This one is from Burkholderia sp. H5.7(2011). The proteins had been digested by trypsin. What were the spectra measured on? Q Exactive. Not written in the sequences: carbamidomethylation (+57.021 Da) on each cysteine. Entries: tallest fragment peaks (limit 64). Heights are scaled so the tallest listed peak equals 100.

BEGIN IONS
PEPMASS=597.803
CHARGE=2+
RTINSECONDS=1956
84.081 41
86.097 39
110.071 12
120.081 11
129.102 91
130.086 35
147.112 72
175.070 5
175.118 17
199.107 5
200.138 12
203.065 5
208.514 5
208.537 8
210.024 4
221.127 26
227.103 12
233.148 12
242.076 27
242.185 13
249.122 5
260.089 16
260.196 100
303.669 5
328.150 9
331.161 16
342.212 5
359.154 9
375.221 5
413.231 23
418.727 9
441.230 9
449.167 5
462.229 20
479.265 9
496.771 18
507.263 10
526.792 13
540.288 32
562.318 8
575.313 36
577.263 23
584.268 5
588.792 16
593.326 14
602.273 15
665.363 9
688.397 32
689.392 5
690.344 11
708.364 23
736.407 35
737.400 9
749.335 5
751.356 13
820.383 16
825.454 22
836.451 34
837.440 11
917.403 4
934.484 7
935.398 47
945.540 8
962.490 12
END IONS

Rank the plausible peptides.
DSGVKDFADLK (confidence 99%)

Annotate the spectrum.
84.081 = Imm-K-NH3; 86.097 = Imm-L/I; 120.081 = Imm-F; 129.102 = y1-H2O+; 130.086 = y1-NH3+; 147.112 = y1+; 175.070 = a2+; 203.065 = b2+; 242.076 = b3-H2O+; 242.185 = y2-H2O+; 260.089 = b3+; 260.196 = y2+; 331.161 = a4+; 359.154 = b4+; 375.221 = y3+; 418.727 = y7++; 449.167 = internal DFAD; 496.771 = y9++; 540.288 = y10++; 575.313 = y5-H2O+; 584.268 = b6-H2O+; 588.792 = precursor-H2O++; 593.326 = y5+; 602.273 = b6+; 690.344 = y6-H2O+; 708.364 = y6+; 749.335 = b7+; 820.383 = b8+; 836.451 = y7+; 917.403 = b9-H2O+; 935.398 = b9+
Further peaks fit a co-eluting peptide: AAGGLHIIGTER/2 at m/z 597.83, with 175.118 = y1+; 462.229 = y4+; 507.263 = b6+; 688.397 = y6+; 825.454 = y7+